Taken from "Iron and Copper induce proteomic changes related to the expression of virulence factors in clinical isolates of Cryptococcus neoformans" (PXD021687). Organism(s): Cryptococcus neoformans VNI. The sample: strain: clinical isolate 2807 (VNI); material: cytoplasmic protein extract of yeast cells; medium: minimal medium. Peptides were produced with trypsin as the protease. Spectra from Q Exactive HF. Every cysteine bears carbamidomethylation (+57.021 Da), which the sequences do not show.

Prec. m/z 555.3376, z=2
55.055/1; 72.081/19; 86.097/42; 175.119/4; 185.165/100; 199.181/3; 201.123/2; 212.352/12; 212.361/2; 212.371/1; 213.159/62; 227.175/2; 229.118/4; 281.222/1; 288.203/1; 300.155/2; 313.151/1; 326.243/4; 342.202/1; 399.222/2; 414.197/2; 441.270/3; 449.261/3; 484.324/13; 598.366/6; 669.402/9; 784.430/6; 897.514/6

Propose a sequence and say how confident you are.
* VILDANPVLR (prob. 99%)

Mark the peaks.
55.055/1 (?); 72.081/19 (immonium V); 86.097/42 (immonium L/I); 175.119/4 (y1); 185.165/100 (a2); 199.181/3 (internal IL-CO); 201.123/2 (internal LD-CO); 212.352/12 (?); 212.361/2 (?); 212.371/1 (?); 213.159/62 (b2); 227.175/2 (internal IL); 229.118/4 (internal LD); 281.222/1 (?); 288.203/1 (y2); 300.155/2 (internal LDA); 313.151/1 (?); 326.243/4 (b3); 342.202/1 (internal ILD); 399.222/2 (?); 414.197/2 (internal LDAN); 441.270/3 (b4); 449.261/3 (y8²⁺); 484.324/13 (y4); 598.366/6 (y5); 669.402/9 (y6); 784.430/6 (y7); 897.514/6 (y8)

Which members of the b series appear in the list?
b2, b3 and b4.

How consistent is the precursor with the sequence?
Since the calculated m/z is 555.3375, the error works out to +0.2 ppm.